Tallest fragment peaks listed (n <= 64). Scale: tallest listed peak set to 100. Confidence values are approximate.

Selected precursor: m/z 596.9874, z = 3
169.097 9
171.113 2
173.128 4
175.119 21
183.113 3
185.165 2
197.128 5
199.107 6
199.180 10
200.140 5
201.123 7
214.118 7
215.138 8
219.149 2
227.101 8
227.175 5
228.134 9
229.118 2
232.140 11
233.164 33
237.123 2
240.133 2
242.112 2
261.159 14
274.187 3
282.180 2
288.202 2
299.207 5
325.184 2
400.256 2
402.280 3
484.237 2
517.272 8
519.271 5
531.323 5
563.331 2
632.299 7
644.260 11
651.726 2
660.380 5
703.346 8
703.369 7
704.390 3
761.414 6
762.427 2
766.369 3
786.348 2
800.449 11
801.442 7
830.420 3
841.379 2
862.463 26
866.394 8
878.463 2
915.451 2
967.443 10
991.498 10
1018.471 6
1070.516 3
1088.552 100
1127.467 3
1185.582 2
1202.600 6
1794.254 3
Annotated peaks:
171.113	int(GL)
175.119	y1
199.107	int(PE-CO)
200.140	int(LN-CO)
214.118	int(VGG)
227.101	int(PE)
228.134	int(LN)
233.164	a2
261.159	b2
274.187	y2
325.184	int(LNP)
402.280	y3
531.323	y4
761.414	y6
862.463	y7
991.498	y8
1088.552	y9
1185.582	y10-NH3
1202.600	y10
Best candidate: IFVGGLNPETTEEKVR
Confidence: secure
Lower-ranked matches: none
Modifications: none
Precursor error: -0.8 ppm
Share of listed intensity explained: 56%
Backbone bonds with an ion: 10 of 15
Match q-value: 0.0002
Observed mass: 1787.940 Da
Order not shown by the fragments: I1-F2, V3-L6, T11-E12

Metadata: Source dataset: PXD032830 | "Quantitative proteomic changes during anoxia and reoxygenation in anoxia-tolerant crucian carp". The study asks how the proteome of the anoxia-tolerant crucian carp responds to anoxia and reoxygenation. Brain, heart and liver from fish kept in normoxia, five days of anoxia, or five days of anoxia plus one day of reoxygenation (six fish per group) were analysed by label-free proteomics. The sample: organism: Carassius carassius. Proteolysis was carried out with trypsin. Analysis was carried out on Q Exactive.